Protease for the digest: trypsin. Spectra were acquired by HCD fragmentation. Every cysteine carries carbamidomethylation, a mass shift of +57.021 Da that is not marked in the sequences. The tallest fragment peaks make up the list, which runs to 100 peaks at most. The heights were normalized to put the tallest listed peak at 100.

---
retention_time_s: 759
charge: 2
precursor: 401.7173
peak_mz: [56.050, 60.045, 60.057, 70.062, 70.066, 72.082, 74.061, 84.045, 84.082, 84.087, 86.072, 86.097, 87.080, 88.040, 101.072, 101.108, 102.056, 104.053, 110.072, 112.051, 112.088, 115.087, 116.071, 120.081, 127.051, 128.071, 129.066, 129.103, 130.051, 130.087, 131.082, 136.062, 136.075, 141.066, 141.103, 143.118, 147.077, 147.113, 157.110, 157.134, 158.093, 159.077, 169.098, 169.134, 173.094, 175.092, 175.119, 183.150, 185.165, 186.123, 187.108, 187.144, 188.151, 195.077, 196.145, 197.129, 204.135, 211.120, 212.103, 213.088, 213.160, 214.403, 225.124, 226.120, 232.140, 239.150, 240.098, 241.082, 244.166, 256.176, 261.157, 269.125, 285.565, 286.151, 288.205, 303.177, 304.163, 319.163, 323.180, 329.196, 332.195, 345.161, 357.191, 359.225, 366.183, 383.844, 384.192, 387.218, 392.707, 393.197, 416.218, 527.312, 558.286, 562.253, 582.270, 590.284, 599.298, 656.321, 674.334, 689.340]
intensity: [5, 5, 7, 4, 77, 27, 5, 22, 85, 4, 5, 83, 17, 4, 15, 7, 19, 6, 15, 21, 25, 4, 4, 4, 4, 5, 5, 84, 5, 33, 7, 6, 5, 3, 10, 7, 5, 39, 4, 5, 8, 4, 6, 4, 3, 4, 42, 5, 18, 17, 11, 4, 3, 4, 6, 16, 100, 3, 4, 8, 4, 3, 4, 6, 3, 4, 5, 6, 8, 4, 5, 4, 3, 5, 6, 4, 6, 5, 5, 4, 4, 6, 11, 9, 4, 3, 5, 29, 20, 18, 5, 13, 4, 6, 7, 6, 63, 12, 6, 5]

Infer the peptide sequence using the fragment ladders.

Precursor m/z 401.7173, charge 2+, neutral mass 801.420 Da.

The y-ion series, read from the C-terminus, with a start of 19.018 (water plus a proton):
y1 147.113: +128.095 = K
y2 204.135: +57.022 = G
y3 319.163: +115.028 = D
y4 416.218: +97.055 = P
How far from the last y ion to MH+? 386.21 = a stretch that the mass alone does not identify

Reading the b ions from the N-terminus, with a proton (1.007) as the start:
b2 256.176: +255.169 = maybe R + V; order not shown
b3 387.218: +131.042 = M
b5 599.298: +212.080 = maybe D + P; order not shown
b6 656.321: +57.023 = G
Remaining mass between the last b ion and MH+ - H2O: 128.10 = K

Reading, N- to C-terminus: <255.169>MPDGK (unresolved stretches are given as masses).

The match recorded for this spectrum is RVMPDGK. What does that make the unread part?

255.169 = RV (calculated 255.170)
Total: 801.417 Da calculated, 801.420 Da from the precursor.

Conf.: 0.99
Interpreted peaks:
immonium P 70.07
immonium V 72.08
immonium K-NH3 84.08
immonium D 88.04
immonium K 101.11
immonium M 104.05
immonium R-NH3 112.09
y1-H2O+ 129.10
y1-NH3+ 130.09
y1+ 147.11
y2-H2O+ 186.12
y2-NH3+ 187.11
y2+ 204.14
b2-NH3+ 239.15
b2+ 256.18
y3+ 319.16
a3+ 359.23
b3+ 387.22
y4+ 416.22
b5-NH3+ 582.27
b5+ 599.30
b6+ 656.32